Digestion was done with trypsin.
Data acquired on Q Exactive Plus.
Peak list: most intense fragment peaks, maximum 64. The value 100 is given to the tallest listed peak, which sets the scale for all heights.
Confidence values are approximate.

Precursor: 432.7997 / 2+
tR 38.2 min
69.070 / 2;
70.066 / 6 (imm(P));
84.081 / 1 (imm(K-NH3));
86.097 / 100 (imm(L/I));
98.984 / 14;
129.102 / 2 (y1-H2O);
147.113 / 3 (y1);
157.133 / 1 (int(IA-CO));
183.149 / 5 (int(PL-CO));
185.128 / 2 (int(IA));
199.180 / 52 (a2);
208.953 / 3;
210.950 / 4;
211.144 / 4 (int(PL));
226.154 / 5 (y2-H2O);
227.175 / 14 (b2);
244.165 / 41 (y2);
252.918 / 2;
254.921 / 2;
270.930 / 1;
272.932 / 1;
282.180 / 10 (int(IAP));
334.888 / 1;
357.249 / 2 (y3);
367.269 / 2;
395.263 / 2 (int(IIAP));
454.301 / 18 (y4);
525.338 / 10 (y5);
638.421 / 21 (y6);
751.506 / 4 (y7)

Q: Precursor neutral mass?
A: Applying (m/z − 1.00728) × 2 yields 863.585 Da.

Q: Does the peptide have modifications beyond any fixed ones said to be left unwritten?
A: None.

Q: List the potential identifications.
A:
1. IIIAPLPK, 0.99

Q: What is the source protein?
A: protein-glutamine gamma-glutamyltransferase (XELAEV_18046576mg, A0A974BTT0), residues 1812 to 1819; it is shared, with other genes numbering 3.

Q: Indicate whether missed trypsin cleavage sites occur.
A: Missed sites: 0.